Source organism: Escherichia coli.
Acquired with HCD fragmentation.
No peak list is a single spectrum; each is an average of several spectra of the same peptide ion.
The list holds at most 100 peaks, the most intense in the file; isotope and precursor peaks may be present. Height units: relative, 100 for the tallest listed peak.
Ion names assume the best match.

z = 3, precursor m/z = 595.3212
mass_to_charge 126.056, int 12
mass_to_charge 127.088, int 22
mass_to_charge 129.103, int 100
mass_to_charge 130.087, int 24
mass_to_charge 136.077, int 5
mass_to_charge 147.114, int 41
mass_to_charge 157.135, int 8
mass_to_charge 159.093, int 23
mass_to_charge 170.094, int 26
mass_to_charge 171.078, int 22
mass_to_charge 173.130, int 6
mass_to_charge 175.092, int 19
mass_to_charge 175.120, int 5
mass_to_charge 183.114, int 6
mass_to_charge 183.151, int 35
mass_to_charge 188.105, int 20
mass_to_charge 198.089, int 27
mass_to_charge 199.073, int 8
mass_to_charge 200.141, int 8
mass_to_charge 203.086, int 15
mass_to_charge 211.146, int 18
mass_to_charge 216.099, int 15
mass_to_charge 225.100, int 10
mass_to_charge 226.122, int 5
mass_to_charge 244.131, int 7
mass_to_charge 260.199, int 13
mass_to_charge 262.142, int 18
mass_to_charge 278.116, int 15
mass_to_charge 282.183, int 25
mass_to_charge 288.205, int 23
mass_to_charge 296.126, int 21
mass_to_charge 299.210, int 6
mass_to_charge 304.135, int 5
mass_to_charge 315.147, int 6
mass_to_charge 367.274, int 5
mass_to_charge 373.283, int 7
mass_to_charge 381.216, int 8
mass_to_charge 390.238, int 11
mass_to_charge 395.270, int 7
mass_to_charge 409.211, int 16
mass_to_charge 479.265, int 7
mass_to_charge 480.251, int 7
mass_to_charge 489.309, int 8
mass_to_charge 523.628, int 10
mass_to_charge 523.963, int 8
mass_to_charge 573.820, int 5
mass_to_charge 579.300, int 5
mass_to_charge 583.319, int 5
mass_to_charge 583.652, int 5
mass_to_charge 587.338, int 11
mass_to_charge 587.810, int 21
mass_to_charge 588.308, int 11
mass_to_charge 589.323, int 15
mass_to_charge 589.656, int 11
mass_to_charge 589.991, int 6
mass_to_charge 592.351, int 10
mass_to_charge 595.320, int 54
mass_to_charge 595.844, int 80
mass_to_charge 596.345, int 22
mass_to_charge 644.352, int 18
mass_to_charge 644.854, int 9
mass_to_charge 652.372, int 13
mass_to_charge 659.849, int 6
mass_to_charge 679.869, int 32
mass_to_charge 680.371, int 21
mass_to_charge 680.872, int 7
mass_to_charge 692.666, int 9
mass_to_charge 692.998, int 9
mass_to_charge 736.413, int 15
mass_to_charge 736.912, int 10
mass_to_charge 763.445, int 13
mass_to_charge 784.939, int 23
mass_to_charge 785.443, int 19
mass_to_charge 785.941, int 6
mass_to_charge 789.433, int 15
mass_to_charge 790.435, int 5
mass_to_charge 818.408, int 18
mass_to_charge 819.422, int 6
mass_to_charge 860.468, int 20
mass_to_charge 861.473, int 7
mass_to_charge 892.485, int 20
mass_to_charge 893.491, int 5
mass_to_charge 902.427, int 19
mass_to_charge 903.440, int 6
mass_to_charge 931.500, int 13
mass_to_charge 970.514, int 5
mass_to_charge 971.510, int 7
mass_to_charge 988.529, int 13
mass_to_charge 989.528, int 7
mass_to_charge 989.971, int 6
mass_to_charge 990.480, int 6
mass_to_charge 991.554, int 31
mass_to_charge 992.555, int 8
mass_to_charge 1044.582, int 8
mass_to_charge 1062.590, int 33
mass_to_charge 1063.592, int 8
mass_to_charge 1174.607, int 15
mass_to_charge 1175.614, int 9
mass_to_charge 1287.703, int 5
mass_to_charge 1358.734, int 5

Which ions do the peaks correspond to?
- y1 +K, 147.114
- y2 +D, 262.142
- y3 +K, 390.238
- y4 +V, 489.309
- y5 +Y, 652.372
- y6 +H, 789.433
- y7 +A, 860.468
- y8 +Q, 988.529
- y9 +W, 1174.607
- y9(2+), 587.810
- y10 +L, 1287.703
- y10(2+), 644.352
- y11 +A, 1358.734
- y11(2+), 679.869
- y12(2+) +L, 736.413
- y13(2+) +P, 784.939
- y13(3+), 523.628
- b2 +QS, 216.099
- y1-18, 129.103
- y1-17, 130.087
- y2-18, 244.131
- y8-18, 970.514
- y8-17, 971.510
- y9-17(2+), 579.300
- b2-18, 198.089
- b2-17, 199.073
- b3-17, 296.126
- b4-17, 409.211
- b5-18, 479.265
- b5-17, 480.251
- b6-18, 592.351
- a2, 188.105
- precursor-18(3+), 589.323
- precursor(3+), 595.320
- precursor(2+), 892.485
- int PL-28, 183.151
- int PL, 211.146
- int PLA, 282.183
- int WQ, 315.147
- int PLAL, 395.270
- Y immonium, 136.077
- W immonium, 159.093
- y13(3+)+i, 523.963
- y9(2+)+i, 588.308
- precursor-18(3+)+i, 589.656
- precursor-18(3+)+2i, 589.991
- y10(2+)+i, 644.854
- y11(2+)+i, 680.371
- y11(2+)+2i, 680.872
- y12(2+)+i, 736.912
- y13(2+)+i, 785.443
- y13(2+)+2i, 785.941
- y6+i, 790.435
- y7+i, 861.473
- y8+i, 989.528
- y9+i, 1175.614

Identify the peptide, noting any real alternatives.
1. QSPLALWQAHYVKDK, 99%